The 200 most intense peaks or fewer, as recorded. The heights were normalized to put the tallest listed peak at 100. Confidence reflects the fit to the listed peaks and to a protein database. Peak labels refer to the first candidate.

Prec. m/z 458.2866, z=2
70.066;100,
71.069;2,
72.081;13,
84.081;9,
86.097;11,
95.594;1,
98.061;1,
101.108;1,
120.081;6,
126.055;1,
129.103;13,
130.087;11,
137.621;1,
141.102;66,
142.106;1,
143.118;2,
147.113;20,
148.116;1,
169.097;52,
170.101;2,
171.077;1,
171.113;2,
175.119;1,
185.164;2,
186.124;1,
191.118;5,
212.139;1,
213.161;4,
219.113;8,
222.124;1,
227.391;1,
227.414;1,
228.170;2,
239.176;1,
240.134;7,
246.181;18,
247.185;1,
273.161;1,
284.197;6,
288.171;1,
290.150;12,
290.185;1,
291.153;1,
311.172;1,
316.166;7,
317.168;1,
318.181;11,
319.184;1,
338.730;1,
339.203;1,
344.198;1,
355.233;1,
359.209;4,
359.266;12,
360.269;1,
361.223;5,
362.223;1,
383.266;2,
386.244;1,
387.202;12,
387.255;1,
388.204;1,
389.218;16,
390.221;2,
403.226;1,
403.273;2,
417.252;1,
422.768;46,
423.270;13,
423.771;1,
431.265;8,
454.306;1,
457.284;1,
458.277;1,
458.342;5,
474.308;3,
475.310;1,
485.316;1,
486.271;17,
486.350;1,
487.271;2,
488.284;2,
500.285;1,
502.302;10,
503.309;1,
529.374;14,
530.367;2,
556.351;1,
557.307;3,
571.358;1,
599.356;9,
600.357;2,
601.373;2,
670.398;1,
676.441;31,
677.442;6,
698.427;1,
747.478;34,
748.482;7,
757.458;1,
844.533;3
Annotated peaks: 147.113 is y1, 246.181 is y2, 359.266 is y3, 529.374 is y5, 676.441 is y6, 747.478 is y7, 844.533 is y8, 422.768 is y8^2, 169.097 is b2, 240.134 is b3, 387.202 is b4, 557.307 is b6, 670.398 is b7, 129.103 is y1-18, 130.087 is y1-17, 228.170 is y2-18, 222.124 is b3-18, 141.102 is a2, 212.139 is a3, 359.209 is a4, 143.118 is internal AV-28, 171.113 is internal AV, 185.164 is internal VI-28, 191.118 is internal AF-28, 213.161 is internal VI, 219.113 is internal AF, 284.197 is internal AVI, 290.150 is internal AFA, 316.166 is internal PAF, 318.181 is internal FAV, 383.266 is internal AVIV, 389.218 is internal AFAV, 431.265 is internal FAVI, 486.271 is internal PAFAV, 599.356 is internal PAFAVI, 70.066 is immonium P, 72.081 is immonium V, 84.081 is immonium K-17, 86.097 is immonium L/I, 101.108 is immonium K, 120.081 is immonium F, 71.069 is immonium P M+1, 142.106 is a2 M+1, 148.116 is y1 M+1, 170.101 is b2 M+1, 247.185 is y2 M+1, 291.153 is internal AFA M+1, 317.168 is internal PAF M+1, 319.184 is internal FAV M+1, 360.269 is y3 M+1, 388.204 is b4 M+1, 390.221 is internal AFAV M+1, 423.270 is y8^2 M+1, 423.771 is y8^2 M+2, 487.271 is internal PAFAV M+1, 600.357 is internal PAFAVI M+1, 677.442 is y6 M+1, 748.482 is y7 M+1
Likeliest peptide: APAFAVIVK
Estimated confidence: 0.99
Modifications: none | Precursor error: -0.3 ppm | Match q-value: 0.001

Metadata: Recorded for this sample: organism: Anoplocephala perfoliata; material: excretory-secretory products (culture supernatant of adult worms); medium: supplemented DMEM; time: 5 h in vitro maintenance. Protein cleavage by trypsin. For these measurements the instrument was Q Exactive HF.